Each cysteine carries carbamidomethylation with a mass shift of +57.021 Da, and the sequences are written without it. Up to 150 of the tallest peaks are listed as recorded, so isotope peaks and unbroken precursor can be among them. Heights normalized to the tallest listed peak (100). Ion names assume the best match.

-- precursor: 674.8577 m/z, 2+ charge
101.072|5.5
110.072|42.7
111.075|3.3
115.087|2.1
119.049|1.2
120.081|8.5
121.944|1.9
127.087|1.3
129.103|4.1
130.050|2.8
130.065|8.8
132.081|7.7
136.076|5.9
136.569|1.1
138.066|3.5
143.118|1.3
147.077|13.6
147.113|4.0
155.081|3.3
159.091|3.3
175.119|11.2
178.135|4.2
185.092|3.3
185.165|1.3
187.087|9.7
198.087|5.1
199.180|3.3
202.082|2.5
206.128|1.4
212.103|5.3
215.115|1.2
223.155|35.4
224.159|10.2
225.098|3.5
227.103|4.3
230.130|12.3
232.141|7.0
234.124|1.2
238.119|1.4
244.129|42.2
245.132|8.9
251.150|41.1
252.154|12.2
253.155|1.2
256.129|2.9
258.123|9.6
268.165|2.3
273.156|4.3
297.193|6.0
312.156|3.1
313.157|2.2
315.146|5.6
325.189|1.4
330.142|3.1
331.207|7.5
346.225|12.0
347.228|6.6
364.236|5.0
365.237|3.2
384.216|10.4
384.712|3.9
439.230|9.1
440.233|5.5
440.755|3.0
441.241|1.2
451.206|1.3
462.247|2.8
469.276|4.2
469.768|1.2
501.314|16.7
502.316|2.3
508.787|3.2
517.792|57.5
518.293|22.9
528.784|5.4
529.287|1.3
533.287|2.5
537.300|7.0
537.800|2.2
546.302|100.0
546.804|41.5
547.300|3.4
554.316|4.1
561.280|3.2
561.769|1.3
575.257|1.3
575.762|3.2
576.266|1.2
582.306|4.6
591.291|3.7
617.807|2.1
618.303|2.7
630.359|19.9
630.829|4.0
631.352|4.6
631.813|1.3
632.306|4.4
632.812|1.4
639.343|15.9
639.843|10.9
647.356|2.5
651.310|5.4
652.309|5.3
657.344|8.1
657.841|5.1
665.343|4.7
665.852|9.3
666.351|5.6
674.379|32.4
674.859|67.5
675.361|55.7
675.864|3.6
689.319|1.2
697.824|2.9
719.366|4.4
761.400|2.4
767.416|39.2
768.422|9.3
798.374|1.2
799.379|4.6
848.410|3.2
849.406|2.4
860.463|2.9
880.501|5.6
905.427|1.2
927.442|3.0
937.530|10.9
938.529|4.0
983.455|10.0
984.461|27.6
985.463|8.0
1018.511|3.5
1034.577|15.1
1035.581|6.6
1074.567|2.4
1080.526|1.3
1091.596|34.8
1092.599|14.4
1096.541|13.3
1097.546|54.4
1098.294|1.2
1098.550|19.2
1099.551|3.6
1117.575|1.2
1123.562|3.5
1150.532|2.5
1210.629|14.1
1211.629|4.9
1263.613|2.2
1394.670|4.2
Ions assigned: {"175.119": "y1+ +R", "232.141": "y2+ +G", "331.207": "y3+ +V", "501.314": "y5+ +GI", "630.359": "y6+ +E", "767.416": "y7+ +H", "384.216": "y7++", "880.501": "y8+ +L", "440.755": "y8++", "937.530": "y9+ +G", "1034.577": "y10+ +P", "517.792": "y10++", "1091.596": "y11+ +G", "546.302": "y11++", "639.343": "y12++ +W", "258.123": "b2+ +AW", "315.146": "b3+ +G", "582.306": "b6+ +PGL", "719.366": "b7+ +H", "848.410": "b8+ +E", "905.427": "b9+ +G", "1018.511": "b10+ +I", "1117.575": "b11+ +V", "215.115": "y2-NH3+", "508.787": "y10-H2O++", "1074.567": "y11-NH3+", "537.300": "y11-H2O++", "630.829": "y12-NH3++", "451.206": "b5-H2O+", "230.130": "a2+", "665.852": "prec-H2O++", "674.859": "prec++", "127.087": "int. GP-CO", "155.081": "int. GP", "212.103": "int. GPG", "223.155": "int. LH-CO", "251.150": "int. LH", "268.165": "int. PGL", "325.189": "int. GPGL", "591.291": "int. PGLHEG", "110.072": "imm(H)", "159.091": "imm(W)", "111.075": "imm(H) isotope", "224.159": "int. LH-CO isotope", "252.154": "int. LH isotope", "253.155": "int. LH 2nd isotope", "502.316": "y5+ isotope", "518.293": "y10++ isotope", "537.800": "y11-H2O++ isotope", "546.804": "y11++ isotope", "547.300": "y11++ 2nd isotope", "639.843": "y12++ isotope", "666.351": "prec-H2O++ isotope", "675.361": "prec++ isotope", "675.864": "prec++ 2nd isotope", "768.422": "y7+ isotope", "849.406": "b8+ isotope", "938.529": "y9+ isotope", "1035.581": "y10+ isotope", "1092.599": "y11+ isotope"}
Best candidate: AWGPGLHEGIVGR
How sure: 0.99
Other contenders: none
Theoretical neutral mass: 1347.7048 Da
Precursor mass error: -2.9 ppm
Explained intensity: 61%
Bond coverage: 12 of 12
Order not fixed by the main ion series: none

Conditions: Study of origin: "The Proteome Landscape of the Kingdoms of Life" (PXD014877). Conditions of this sample: organism: Gallus gallus; fraction: high-pH fraction 7. Digestion of the proteins employed trypsin. Acquisition: HCD on Q Exactive.